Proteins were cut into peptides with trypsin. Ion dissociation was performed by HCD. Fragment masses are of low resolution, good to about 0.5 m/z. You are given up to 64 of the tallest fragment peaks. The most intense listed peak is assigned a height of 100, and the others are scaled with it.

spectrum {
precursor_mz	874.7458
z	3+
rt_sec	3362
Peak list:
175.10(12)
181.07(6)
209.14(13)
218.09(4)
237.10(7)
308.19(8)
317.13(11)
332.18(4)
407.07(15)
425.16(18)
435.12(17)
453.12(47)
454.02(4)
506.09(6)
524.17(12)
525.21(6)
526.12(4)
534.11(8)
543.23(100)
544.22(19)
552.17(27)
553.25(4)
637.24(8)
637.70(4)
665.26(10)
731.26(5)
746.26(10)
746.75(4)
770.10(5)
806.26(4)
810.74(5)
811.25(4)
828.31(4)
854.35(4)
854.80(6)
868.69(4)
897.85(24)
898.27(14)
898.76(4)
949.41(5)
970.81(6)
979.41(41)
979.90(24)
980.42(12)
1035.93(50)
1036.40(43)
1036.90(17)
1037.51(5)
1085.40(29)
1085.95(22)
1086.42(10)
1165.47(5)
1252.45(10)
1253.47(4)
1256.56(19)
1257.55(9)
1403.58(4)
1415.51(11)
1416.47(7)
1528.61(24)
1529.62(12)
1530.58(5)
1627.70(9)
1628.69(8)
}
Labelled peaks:
543.23	y5
1035.93	y18 2+
453.12	b4
979.41	y17 2+
1085.40	y19 2+
552.17	b5
897.85	y16 2+
544.22	y5 M+1
1256.56	y11-NH3
425.16	a4 or y11 3+
435.12	b4-H2O
524.17	a5
175.10	y1
317.13	y3
665.26	b6
746.26	y13 2+
1257.55	y11-NH3 M+1
534.11	b5-H2O
454.02	b4 M+1
828.31	b7
553.25	b5 M+1
854.35	y15 2+
1403.58	y12-NH3
868.69	p-H2O 3+
Peptide matches:
1. EDAHVLYSSEAFPTNFRDPEAAR, almost certain
PTMs: none
Elemental formula: C115H168N32O39
Mass error: +0.4 ppm
Intensity explained: 57%
Bond coverage: 9 of 22
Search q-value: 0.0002
Measured neutral mass: 2621.216 Da
Stretches of unproven order: E1-H4, S9-E10, A11-D18, P19-E20